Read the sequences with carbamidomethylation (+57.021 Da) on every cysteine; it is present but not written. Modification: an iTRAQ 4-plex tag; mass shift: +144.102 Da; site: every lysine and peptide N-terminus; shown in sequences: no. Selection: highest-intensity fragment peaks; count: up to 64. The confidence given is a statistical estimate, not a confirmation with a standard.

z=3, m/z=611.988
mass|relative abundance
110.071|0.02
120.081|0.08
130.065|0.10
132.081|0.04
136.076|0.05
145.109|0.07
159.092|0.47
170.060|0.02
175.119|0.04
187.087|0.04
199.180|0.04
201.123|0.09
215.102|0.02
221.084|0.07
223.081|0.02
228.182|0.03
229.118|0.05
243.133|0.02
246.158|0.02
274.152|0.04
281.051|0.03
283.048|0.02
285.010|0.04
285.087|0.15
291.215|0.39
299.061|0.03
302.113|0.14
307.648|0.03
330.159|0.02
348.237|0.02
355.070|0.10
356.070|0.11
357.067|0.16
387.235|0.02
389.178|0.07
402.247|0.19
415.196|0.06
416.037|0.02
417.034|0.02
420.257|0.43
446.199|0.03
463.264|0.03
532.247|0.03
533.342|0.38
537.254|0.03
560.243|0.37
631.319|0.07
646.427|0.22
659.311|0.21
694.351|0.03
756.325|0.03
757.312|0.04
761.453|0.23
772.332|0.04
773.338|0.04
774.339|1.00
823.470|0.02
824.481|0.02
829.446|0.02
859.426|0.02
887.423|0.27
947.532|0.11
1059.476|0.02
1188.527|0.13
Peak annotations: 291.215 = y1 | 420.257 = y2 | 533.342 = y3 | 646.427 = y4 | 761.453 = y5 | 947.532 = y6 | 274.152 = b1 | 389.178 = b2 | 446.199 = b3 | 560.243 = b4 | 659.311 = b5 | 774.339 = b6 | 887.423 = b7 | 1188.527 = b9 | 402.247 = y2-H2O | 756.325 = b6-H2O | 757.312 = b6-NH3 | 246.158 = a1 | 532.247 = a4 | 631.319 = a5 | 859.426 = a7 | 201.123 = internal DI-CO | 215.102 = internal VD | 229.118 = internal DI | 243.133 = internal LE | 302.113 = internal WD | 415.196 = internal DIW | 159.092 = imm W | 145.109 = intact tag
Possible identities:
1. EDGNVDIWDLLEK	99%
Calculated monoisotopic mass: 1832.9400 Da | Intensity explained: 77% | Backbone bonds with an ion: 12 of 12 | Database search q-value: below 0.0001 | Protein: Dynein axonemal intermediate chain 3 (Dnai3, B2RY71) | Position in protein: 768-780 | Organism: Mus musculus

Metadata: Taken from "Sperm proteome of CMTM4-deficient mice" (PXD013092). This one is from Mus musculus. Sample details: material: sperm; itraq mix: Cmtm4 knockout and wild type. Digestion protease: trypsin. The experiment used Q Exactive as its mass spectrometer.